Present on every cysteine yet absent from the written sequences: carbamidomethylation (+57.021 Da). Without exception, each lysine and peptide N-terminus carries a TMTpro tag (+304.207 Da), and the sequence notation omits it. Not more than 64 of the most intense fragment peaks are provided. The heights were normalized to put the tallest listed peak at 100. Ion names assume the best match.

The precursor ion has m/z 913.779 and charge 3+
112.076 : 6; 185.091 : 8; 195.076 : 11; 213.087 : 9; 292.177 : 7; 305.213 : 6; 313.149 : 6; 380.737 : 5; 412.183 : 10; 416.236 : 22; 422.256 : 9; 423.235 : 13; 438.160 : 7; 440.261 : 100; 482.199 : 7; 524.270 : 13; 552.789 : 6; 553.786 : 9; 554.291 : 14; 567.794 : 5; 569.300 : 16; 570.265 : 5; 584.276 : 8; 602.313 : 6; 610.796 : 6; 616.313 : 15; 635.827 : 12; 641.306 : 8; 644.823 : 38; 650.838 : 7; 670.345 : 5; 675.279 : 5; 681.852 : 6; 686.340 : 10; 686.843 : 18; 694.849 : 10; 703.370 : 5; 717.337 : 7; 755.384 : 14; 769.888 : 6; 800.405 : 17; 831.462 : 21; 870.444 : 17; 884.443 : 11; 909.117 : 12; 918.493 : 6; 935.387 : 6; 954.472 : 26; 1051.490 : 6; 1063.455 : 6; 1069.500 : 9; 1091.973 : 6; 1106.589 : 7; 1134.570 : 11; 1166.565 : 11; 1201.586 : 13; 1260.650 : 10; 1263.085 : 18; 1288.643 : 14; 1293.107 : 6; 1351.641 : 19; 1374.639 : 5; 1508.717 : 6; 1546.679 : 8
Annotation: 440.261 = y4+, 569.300 = y5+, 755.384 = y6+, 954.472 = y9+, 1069.500 = y10+, 1166.565 = y11+, 1508.717 = y15+, 831.462 = b5+, 416.236 = b5++, 918.493 = b6+, 524.270 = b7++, 1134.570 = b8+, 567.794 = b8++, 616.313 = b9++, 1288.643 = b10+, 644.823 = b10++, 423.235 = y4-NH3+, 1051.490 = y10-H2O+, 717.337 = y14-H2O++, 635.827 = b10-H2O++, 686.340 = b11-H2O++, 686.843 = b11-NH3++, 1260.650 = a10+, 185.091 = PS internal, 213.087 = PD internal, 412.183 = PDGAA internal, 305.213 = intact tag
Proposed peptides:
1. RPSADSESPGTPSPDGAAWEPPAR (99%)
Mods: only the fixed ones | Monoisotopic mass: 2738.3221 Da | Backbone bonds with an ion: 12 of 23 | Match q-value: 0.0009 | Protein match: Rho guanine nucleotide exchange factor 17 (ARHGEF17, Q96PE2) | Species: Homo sapiens

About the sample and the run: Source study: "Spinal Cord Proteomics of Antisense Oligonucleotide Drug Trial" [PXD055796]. Sample species: Homo sapiens. Experimental condition: run type: fraction series; material: spinal cord tissue; extract: high-pH reversed-phase peptide fraction; fraction: 43. Proteins were cut into peptides with trypsin. MS/MS on Orbitrap Astral, fragmentation by HCD.